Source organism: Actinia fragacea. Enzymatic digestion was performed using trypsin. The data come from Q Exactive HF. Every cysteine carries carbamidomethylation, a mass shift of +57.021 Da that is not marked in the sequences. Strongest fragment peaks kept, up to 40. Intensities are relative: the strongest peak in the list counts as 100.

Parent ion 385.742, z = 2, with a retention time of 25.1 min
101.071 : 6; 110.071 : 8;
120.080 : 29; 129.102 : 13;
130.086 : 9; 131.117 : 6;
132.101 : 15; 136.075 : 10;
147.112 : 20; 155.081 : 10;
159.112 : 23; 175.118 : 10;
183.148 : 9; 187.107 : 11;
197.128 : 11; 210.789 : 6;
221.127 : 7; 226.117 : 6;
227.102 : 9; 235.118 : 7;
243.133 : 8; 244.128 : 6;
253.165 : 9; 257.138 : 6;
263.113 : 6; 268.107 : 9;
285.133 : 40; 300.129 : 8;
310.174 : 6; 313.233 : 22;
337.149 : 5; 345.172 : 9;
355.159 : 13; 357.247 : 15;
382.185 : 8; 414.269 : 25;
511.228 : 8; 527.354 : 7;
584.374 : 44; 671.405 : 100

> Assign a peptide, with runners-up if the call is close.
VSGLGPIK (prob. 99%)

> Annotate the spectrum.
129.102 y1-18; 130.086 y1-17; 147.112 y1; 155.081 internal GP; 159.112 a2; 187.107 b2; 226.117 b3-18; 244.128 b3; 357.247 y3; 414.269 y4; 527.354 y5; 584.374 y6; 671.405 y7

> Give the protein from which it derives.
procollagen-proline 3-dioxygenase (LOC116308765, A0A6P8J5V7, Actinia tenebrosa), residues 413 to 420.